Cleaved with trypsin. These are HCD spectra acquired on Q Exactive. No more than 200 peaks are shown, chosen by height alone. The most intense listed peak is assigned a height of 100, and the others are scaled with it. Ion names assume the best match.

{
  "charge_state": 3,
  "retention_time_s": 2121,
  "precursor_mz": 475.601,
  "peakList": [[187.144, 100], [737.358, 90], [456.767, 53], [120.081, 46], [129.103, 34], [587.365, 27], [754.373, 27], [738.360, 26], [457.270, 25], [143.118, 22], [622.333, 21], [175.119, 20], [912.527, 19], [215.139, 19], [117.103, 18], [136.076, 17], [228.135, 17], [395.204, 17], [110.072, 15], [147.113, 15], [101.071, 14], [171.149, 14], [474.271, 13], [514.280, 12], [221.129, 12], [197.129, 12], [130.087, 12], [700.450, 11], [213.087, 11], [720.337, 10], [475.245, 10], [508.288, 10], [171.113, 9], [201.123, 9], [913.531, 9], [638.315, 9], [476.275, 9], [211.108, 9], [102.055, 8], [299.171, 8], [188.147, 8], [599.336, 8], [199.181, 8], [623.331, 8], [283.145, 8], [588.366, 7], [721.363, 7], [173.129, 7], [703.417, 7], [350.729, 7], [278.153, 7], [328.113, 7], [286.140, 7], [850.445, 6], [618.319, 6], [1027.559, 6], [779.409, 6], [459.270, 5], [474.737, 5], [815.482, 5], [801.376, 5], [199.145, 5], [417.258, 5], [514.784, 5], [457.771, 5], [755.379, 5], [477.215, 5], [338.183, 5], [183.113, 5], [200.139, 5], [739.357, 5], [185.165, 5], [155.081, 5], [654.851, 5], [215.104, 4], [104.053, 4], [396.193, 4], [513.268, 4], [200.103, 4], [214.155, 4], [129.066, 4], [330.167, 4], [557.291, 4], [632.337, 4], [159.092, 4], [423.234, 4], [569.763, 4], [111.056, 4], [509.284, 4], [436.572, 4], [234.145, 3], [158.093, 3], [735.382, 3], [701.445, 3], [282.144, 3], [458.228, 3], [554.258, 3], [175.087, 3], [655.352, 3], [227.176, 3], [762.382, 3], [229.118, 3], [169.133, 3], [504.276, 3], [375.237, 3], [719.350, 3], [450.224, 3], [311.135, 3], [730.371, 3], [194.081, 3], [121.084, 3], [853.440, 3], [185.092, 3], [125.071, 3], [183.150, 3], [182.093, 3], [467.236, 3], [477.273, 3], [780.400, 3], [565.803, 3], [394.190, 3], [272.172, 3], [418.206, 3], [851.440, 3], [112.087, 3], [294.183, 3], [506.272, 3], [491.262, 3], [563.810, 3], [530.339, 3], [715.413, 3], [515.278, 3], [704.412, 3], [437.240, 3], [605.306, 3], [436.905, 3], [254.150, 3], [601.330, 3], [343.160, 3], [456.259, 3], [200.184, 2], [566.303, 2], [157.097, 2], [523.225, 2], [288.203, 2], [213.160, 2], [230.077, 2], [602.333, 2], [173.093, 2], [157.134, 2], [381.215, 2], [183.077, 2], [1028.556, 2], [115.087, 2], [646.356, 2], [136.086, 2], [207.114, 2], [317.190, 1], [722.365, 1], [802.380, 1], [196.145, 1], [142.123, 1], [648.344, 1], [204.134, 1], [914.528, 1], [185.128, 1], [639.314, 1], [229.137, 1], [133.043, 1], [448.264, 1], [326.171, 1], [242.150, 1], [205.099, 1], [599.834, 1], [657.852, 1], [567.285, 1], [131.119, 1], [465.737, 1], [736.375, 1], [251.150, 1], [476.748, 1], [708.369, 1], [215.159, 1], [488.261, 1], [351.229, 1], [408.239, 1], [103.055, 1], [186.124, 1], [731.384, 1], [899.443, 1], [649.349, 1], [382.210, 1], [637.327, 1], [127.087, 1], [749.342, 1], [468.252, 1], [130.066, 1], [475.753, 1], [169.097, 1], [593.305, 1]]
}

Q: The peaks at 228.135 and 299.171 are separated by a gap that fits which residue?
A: Spacing 71.036 -> alanine (A), residue mass 71.037.

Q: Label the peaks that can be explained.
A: y1 +K 147.113; y3 +NR 417.258; y4 +I 530.339; y5 +G 587.365; y5^2 294.183; y6 +I 700.450; y6^2 350.729; y7 +D 815.482; y7^2 408.239; y8 +P 912.527; y8^2 456.767; y9 +D 1027.559; y9^2 514.280; y10^2 +V 563.810; y11^2 +A 599.336; b2 +VQ 228.135; b3 +A 299.171; b5 +VD 513.268; y1-H2O 129.103; y1-NH3 130.087; y12-NH3^2 654.851; b2-NH3 211.108; b3-NH3 282.144; b4-NH3 381.215; a2 200.139; int AVD 286.140; int PDI 326.171; int DPD 328.113; Q immonium 101.071; R-NH3 immonium 112.087; b2 13C 229.137; y6^2 13C 351.229; y8^2 13C 457.270; y8^2 13C2 457.771; y9^2 13C 514.784; y5 13C 588.366; y11^2 13C 599.834; y12-NH3^2 13C 655.352; y8 13C 913.531; y8 13C2 914.528; y9 13C 1028.556

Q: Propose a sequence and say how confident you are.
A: {"VQAVDPDIGINRK": "almost certain"}
Another precursor seems to contribute: TLDNLGYR, 2+, precursor 476.25. Ions: y1 175.119; b2 215.139; b3 330.167; y2 338.183; y3 395.204; y4 508.288; b5 557.291; y5 622.333; y6 737.358; y7 850.445